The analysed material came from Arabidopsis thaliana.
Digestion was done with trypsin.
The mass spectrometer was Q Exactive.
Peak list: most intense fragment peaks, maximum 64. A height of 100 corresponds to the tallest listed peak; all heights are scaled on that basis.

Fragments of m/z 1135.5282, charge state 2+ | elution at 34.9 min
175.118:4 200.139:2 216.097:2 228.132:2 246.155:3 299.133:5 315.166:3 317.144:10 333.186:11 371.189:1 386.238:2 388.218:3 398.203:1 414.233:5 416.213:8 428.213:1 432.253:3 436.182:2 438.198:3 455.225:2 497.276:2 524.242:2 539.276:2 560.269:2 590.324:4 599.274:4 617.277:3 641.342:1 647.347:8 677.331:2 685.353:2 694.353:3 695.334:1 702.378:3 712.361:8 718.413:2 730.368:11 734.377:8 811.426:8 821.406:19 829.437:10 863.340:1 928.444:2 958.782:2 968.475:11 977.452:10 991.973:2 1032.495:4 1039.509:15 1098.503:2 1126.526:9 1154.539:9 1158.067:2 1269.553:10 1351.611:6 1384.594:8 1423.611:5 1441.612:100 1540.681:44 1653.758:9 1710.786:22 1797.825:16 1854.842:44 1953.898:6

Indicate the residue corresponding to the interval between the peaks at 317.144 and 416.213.
Observed 99.069, residue mass 99.068, matched to valine (V).

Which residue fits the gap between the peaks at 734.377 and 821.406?
Here the gap is 87.029, a match for serine (S) with its residue mass of 87.032.

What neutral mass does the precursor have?
Evaluating 2 × (m/z − 1.00728) gives 2269.042 Da.

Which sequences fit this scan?
TSQVGSGLVGDDDAFSSGGTVSAR 0.99

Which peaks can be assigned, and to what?
175.12	y1
200.14	internal-QV-CO
216.10	internal-SQ
228.13	internal-QV
246.16	y2
299.13	b3-H2O
315.17	internal-SQV
317.14	b3
333.19	y3
388.22	a4
398.20	b4-H2O
416.21	b4
432.25	y4
455.23	b5-H2O
560.27	b6
590.32	y6
599.27	b7-H2O
647.35	y7
702.38	a8
712.36	b8-H2O
730.37	b8
734.38	y8
811.43	b9-H2O
821.41	y9
829.44	b9
968.48	y10
977.45	y21^2
1039.51	y11
1098.50	b12-H2O
1126.53	parent-H2O^2
1154.54	y12
1269.55	y13
1384.59	y14
1423.61	y15-H2O
1441.61	y15
1540.68	y16
1653.76	y17
1710.79	y18
1797.83	y19
1854.84	y20
1953.90	y21

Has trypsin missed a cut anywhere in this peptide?
Zero missed sites.

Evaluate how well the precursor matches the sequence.
Compared with the calculated m/z (1135.5302), the error amounts to -1.8 ppm.

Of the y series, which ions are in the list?
y1, y2, y3, y4, y6, y7, y8, y9, y10, y11, y12, y13, y14, y15, y16, y17, y18, y19, y20 and y21.